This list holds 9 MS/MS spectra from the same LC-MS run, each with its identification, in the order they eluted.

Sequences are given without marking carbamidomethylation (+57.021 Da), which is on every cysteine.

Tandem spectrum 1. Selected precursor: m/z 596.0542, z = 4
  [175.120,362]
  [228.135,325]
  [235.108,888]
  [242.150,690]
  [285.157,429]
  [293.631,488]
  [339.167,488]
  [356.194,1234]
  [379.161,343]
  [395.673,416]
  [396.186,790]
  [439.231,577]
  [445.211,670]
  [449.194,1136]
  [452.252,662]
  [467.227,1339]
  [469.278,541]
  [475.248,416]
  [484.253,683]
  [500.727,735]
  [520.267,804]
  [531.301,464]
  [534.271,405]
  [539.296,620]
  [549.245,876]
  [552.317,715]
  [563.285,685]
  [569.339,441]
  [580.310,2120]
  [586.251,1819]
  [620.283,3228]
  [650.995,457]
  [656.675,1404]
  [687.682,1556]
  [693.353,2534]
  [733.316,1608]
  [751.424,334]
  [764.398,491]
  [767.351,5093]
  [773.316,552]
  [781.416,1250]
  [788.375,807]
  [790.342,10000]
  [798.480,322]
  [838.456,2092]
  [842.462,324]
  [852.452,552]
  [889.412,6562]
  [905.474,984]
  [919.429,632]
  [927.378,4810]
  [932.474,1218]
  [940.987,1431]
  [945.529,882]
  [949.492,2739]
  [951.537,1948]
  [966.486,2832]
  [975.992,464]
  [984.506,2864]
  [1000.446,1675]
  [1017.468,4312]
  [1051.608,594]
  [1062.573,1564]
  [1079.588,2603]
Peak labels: 175.120 -> y1, 449.194 -> y3, 586.251 -> y4, 293.631 -> y4²⁺, 733.316 -> y5, 790.342 -> y6, 395.673 -> y6²⁺, 889.412 -> y7, 445.211 -> y7²⁺, 1017.468 -> y8, 905.474 -> y15²⁺, 940.987 -> y16²⁺, 984.506 -> y17²⁺, 656.675 -> y17³⁺, 773.316 -> y6-NH3, 1000.446 -> y8-NH3, 500.727 -> y8-NH3²⁺, 932.474 -> y16-NH3²⁺, 975.992 -> y17-NH3²⁺, 396.186 -> b4-H2O, 228.135 -> internal-QV, 242.150 -> internal-IQ, 285.157 -> internal-QVG
Call: DGIQSAIRPQQGLQVGFHNCR (prob. 0.99)
Monoisotopic mass: 2380.1818 Da
Intensity explained: 44%
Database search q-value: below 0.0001

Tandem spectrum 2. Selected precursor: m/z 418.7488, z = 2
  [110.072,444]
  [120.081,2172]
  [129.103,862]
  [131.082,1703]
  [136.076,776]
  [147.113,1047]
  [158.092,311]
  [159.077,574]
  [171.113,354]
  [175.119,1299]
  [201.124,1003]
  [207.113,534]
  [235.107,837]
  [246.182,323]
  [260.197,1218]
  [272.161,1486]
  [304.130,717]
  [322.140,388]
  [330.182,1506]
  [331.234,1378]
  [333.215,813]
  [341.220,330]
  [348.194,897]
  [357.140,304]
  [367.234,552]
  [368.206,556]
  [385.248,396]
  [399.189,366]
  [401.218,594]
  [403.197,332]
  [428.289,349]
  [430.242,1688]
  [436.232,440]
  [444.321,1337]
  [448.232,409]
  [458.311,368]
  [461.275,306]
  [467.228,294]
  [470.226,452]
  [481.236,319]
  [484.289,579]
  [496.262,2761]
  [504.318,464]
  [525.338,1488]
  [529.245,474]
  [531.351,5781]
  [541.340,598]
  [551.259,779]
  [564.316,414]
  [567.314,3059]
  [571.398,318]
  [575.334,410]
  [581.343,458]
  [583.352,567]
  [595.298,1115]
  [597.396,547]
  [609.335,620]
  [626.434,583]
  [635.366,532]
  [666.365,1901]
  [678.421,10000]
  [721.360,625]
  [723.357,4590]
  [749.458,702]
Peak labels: 147.113 -> y1, 260.197 -> y2, 331.234 -> y3, 444.321 -> y4, 531.351 -> y5, 678.421 -> y6, 749.458 -> y7, 159.077 -> b2, 129.103 -> y1-H2O, 131.082 -> a2, 272.161 -> internal-SLA, 330.182 -> internal-FSL-H2O, 348.194 -> internal-FSL, 385.248 -> internal-SLAL, 120.081 -> imm F
Call: SAFSLALK (prob. 0.99)
Monoisotopic mass: 835.4804 Da
Intensity explained: 45%
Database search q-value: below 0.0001
Species: Toxoplasma gondii

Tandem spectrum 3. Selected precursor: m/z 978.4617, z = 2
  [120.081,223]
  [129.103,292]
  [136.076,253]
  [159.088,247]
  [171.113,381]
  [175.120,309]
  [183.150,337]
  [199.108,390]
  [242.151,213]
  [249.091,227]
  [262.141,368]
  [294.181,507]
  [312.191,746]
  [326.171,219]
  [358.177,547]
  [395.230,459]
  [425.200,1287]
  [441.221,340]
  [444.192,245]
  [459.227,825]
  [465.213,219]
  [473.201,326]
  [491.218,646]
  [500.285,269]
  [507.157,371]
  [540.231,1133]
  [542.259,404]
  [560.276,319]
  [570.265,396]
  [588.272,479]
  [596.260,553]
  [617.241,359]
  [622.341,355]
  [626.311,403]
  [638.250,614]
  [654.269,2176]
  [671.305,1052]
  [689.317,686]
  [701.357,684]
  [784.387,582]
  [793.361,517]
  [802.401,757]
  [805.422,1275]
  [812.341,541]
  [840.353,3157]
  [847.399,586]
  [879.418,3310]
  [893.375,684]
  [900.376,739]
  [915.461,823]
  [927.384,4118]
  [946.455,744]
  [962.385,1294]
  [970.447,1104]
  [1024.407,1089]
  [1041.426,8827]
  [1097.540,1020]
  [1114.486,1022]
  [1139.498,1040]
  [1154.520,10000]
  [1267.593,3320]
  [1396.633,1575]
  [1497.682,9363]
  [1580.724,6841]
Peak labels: 262.141 -> y2, 425.200 -> y3, 540.231 -> y4, 654.269 -> y5, 840.353 -> y6, 927.384 -> y7, 1041.426 -> y8, 1154.520 -> y9, 1267.593 -> y10, 1396.633 -> y11, 1497.682 -> y12, 879.418 -> y14²⁺, 199.108 -> b2, 312.191 -> b3, 459.227 -> b4, 560.276 -> b5, 689.317 -> b6, 802.401 -> b7, 129.103 -> y1-H2O, 1024.407 -> y8-NH3, 1580.724 -> y13-CH4SO, 294.181 -> b3-H2O, 395.230 -> b4-CH4SO, 441.221 -> b4-H2O, 542.259 -> b5-H2O, 671.305 -> b6-H2O, 784.387 -> b7-H2O, 171.113 -> a2, 946.455 -> parent-CH4SO²⁺, 249.091 -> internal-M[Oxidation]T, 358.177 -> internal-PIM[Oxidation], 491.218 -> internal-IM[Oxidation]TE, 588.272 -> internal-PIM[Oxidation]TE, 701.357 -> internal-PIM[Oxidation]TEL, 136.076 -> imm Y
Call: TPIM[Oxidation]TELINSWNDYDK (prob. 0.99)
Monoisotopic mass: 1954.8982 Da
Intensity explained: 81%
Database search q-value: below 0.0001

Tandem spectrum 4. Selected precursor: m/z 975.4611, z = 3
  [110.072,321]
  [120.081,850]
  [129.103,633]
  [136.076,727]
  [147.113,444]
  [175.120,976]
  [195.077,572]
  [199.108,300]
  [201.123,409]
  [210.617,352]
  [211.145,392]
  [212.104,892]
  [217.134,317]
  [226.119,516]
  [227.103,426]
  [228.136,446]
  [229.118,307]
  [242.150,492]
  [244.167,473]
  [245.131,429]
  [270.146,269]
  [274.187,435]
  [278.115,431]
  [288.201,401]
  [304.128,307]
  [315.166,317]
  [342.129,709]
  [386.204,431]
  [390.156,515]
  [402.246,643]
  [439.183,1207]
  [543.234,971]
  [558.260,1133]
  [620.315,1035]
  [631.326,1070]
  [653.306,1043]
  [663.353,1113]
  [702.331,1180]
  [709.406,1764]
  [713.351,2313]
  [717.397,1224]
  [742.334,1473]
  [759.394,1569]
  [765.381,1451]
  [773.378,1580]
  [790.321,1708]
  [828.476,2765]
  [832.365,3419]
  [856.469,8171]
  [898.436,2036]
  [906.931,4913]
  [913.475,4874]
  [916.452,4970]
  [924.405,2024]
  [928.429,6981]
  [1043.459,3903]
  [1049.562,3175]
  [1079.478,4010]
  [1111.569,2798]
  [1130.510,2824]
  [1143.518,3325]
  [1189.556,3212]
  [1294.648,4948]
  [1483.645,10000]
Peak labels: 175.120 -> y1, 713.351 -> y5, 928.429 -> y7, 1043.459 -> y8, 1483.645 -> y12, 742.334 -> y12²⁺, 709.406 -> b6, 856.469 -> b7, 1294.648 -> b11, 828.476 -> a7, 342.129 -> internal-PDE, 439.183 -> internal-PPDE, 120.081 -> imm F, 136.076 -> imm Y
Call: RVQEPVFPPDEFPEDVDTNPMYFR (prob. 0.90)
Monoisotopic mass: 2923.3487 Da
Intensity explained: 41%
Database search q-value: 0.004

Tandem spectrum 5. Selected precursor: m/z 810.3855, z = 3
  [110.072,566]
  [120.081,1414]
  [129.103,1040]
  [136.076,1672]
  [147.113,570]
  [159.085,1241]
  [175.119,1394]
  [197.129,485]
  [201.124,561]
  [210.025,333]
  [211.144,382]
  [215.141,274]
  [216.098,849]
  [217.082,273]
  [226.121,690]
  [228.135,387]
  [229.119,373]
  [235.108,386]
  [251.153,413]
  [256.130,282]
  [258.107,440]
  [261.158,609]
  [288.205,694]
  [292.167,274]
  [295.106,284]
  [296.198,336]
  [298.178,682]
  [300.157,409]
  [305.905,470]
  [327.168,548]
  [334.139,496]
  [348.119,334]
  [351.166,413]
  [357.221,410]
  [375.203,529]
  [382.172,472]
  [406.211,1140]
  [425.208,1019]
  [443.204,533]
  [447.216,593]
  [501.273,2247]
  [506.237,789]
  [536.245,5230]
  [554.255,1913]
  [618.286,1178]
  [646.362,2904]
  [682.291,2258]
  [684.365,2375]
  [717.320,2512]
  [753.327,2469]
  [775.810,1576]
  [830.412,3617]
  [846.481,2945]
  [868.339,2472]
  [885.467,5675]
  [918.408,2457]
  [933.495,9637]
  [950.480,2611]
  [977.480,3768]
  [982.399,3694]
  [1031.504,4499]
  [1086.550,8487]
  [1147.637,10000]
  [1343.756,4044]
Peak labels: 147.113 -> y1, 406.211 -> y3, 682.291 -> y5, 753.327 -> y6, 982.399 -> y8, 216.098 -> b3, 129.103 -> y1-H2O, 136.076 -> imm Y
Call: SGAYASLNKLEEALNDAEM[Oxidation]CVK (prob. 0.90)
Monoisotopic mass: 2428.1250 Da
Intensity explained: 12%
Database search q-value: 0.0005
Species: Toxoplasma gondii

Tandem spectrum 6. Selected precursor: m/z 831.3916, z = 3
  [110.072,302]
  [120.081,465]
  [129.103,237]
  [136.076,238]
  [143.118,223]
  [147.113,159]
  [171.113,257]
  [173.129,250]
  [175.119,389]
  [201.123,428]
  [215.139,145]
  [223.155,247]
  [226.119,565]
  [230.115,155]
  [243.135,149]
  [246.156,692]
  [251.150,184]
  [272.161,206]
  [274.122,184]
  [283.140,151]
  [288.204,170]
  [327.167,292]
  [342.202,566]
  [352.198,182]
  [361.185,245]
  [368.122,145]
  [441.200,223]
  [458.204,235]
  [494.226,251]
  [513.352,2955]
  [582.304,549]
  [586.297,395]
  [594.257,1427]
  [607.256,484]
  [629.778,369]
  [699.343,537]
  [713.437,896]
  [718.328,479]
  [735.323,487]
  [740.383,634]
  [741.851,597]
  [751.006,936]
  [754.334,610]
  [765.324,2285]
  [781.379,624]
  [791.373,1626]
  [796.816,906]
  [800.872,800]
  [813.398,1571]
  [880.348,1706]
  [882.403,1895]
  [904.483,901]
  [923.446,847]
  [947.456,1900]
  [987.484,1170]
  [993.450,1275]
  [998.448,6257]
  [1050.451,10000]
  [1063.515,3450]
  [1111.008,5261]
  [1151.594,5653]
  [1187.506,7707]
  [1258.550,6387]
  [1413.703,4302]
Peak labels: 175.119 -> y1, 246.156 -> y2, 361.185 -> y3, 607.256 -> y5, 765.324 -> y7, 880.348 -> y8, 1050.451 -> y10, 1187.506 -> y11, 594.257 -> y11²⁺, 1258.550 -> y12, 629.778 -> y12²⁺, 800.872 -> y15²⁺, 882.403 -> y16²⁺, 998.448 -> y18²⁺, 1111.008 -> y20²⁺, 171.113 -> b2, 272.161 -> b3, 458.204 -> y4-H2O, 741.851 -> b14-NH3²⁺, 143.118 -> a2, 215.139 -> internal-LT, 226.119 -> internal-PQ, 230.115 -> internal-QT, 327.167 -> internal-TPQ, 110.072 -> imm H, 136.076 -> imm Y
Call: GLTPQTMYTQIAHGIDSAMDDAR (prob. 0.99)
Monoisotopic mass: 2491.1472 Da
Intensity explained: 57%
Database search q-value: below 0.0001
Species: Toxoplasma gondii

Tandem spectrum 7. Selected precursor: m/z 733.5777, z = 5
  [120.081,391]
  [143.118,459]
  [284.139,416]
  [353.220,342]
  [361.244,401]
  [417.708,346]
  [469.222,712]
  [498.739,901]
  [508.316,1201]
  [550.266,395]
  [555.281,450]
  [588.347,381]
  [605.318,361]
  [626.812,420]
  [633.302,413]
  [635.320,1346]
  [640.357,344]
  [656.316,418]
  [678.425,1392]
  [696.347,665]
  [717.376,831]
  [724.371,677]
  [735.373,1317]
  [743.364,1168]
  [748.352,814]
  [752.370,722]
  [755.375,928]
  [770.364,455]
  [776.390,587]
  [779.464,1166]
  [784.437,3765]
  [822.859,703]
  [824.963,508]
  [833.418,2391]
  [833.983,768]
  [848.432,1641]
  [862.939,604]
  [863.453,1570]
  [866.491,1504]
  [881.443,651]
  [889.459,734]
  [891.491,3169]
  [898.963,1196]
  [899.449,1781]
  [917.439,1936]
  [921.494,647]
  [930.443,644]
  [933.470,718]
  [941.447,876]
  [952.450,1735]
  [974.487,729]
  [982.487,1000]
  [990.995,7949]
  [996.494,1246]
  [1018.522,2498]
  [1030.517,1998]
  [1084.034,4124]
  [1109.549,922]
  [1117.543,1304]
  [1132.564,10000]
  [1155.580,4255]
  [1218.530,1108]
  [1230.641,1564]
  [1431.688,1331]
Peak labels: 361.244 -> y3, 508.316 -> y4, 678.425 -> y6, 779.464 -> y7, 866.491 -> y8, 1155.580 -> y10, 862.939 -> y15²⁺, 990.995 -> y18²⁺, 1084.034 -> y19²⁺, 1132.564 -> y20²⁺, 755.375 -> y20³⁺, 1018.522 -> b9, 933.470 -> b25³⁺, 776.390 -> y13-NH3²⁺, 889.459 -> y16-H2O²⁺, 982.487 -> y18-NH3²⁺, 353.220 -> b4-H2O, 743.364 -> b7-H2O, 635.320 -> b12-H2O²⁺, 143.118 -> a2, 284.139 -> internal-PW, 469.222 -> internal-PWGQ, 120.081 -> imm F
Call: AVTVFNEKEPTAIPWGQAGVHYICESTGIFLTK (prob. 0.90)
Monoisotopic mass: 3662.8443 Da
Intensity explained: 50%
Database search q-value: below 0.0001

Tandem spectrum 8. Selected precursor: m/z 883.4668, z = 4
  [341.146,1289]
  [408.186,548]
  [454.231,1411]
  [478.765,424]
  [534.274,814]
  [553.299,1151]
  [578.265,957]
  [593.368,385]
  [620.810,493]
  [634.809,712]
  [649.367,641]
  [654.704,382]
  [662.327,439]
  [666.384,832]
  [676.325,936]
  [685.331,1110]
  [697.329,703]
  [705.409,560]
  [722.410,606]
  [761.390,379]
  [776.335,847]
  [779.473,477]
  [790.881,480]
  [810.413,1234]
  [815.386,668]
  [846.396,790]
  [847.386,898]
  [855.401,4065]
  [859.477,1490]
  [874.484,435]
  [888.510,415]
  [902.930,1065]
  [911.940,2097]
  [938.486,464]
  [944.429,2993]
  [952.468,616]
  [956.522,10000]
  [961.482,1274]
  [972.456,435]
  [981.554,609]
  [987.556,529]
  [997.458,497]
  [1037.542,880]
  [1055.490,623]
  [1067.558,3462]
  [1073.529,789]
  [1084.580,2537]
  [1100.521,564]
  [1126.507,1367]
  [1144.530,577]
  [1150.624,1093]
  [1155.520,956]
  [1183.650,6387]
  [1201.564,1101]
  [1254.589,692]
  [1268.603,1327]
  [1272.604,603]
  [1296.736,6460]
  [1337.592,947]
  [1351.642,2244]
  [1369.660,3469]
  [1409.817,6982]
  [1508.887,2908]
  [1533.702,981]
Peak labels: 593.368 -> y5, 722.410 -> y6, 859.477 -> y7, 956.522 -> y8, 478.765 -> y8²⁺, 1084.580 -> y9, 1183.650 -> y10, 1296.736 -> y11, 1409.817 -> y12, 705.409 -> y12²⁺, 1508.887 -> y13, 981.554 -> y17²⁺, 654.704 -> y17³⁺, 1067.558 -> y9-NH3, 408.186 -> b5-H2O, 997.458 -> b10-H2O, 1126.507 -> b11-H2O, 1337.592 -> b13-H2O, 341.146 -> internal-EPN, 454.231 -> internal-EPNL, 553.299 -> internal-PNELV, 666.384 -> internal-PNELVI, 697.329 -> internal-PHEAVY
Call: EAPAGASFFHEPNLTPNELVILVQPHEAVYLK (prob. 0.90)
Monoisotopic mass: 3529.8246 Da
Intensity explained: 55%
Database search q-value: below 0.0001

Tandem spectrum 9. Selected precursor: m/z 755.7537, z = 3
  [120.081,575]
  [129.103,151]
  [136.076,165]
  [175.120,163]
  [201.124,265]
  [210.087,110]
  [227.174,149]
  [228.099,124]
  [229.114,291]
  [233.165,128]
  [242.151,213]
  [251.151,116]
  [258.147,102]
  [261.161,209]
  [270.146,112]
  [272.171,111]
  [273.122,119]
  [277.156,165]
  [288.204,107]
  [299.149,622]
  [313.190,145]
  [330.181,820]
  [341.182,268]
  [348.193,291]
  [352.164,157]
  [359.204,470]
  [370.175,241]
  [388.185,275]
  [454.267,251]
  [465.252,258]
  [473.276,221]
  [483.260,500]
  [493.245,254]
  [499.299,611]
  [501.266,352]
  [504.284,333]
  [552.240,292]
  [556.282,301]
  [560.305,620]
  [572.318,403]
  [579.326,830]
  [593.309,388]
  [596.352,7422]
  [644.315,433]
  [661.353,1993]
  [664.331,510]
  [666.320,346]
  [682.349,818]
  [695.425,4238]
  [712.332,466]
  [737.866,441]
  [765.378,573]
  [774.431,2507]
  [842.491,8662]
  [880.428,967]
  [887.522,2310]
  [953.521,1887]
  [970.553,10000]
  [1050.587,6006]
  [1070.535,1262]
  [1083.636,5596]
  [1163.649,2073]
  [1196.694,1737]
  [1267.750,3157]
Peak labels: 175.120 -> y1, 272.171 -> y2, 499.299 -> y5, 596.352 -> y6, 695.425 -> y7, 842.491 -> y8, 970.553 -> y9, 1083.636 -> y10, 1196.694 -> y11, 1267.750 -> y12, 388.185 -> b5, 501.266 -> b6, 579.326 -> y6-NH3, 953.521 -> y9-NH3, 228.099 -> b3-H2O, 370.175 -> b5-H2O, 483.260 -> b6-H2O, 712.332 -> b9-NH3, 473.276 -> a6, 227.174 -> internal-LL, 242.151 -> internal-LQ, 270.146 -> internal-PTA, 313.190 -> internal-AALG, 341.182 -> internal-PTAA, 454.267 -> internal-PTAAL, 120.081 -> imm F
Call: GSTAALGGNPTAALLQFVPGLGPR (prob. 0.99)
Monoisotopic mass: 2264.2277 Da
Intensity explained: 64%
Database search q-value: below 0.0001
Species: Toxoplasma gondii
Probable co-eluting peptide: LSFLYLITGNLEK/2 at m/z 755.93, with 201.124 -> b2, 348.193 -> b3, 560.305 -> y5, 661.353 -> y6, 887.522 -> y8, 1050.587 -> y9

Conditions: The study's record names Homo sapiens and Toxoplasma gondii RH. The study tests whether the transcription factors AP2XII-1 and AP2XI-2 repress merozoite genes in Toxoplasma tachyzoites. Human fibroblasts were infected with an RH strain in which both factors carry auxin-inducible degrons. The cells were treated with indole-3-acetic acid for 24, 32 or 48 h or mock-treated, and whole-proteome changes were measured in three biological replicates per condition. Sample conditions: strain: RH AP2XII-1 mAID / AP2XI-2 mAID; material: infected human foreskin fibroblast cells; genotype: AP2XII-1 and AP2XI-2 conditional double knockdown (auxin-inducible degron); treatment: indole-3-acetic acid (AP2 depletion); time: 48 h; medium: DMEM with 10% fetal bovine serum. Protease used: trypsin. Acquisition instrument: Q Exactive HF.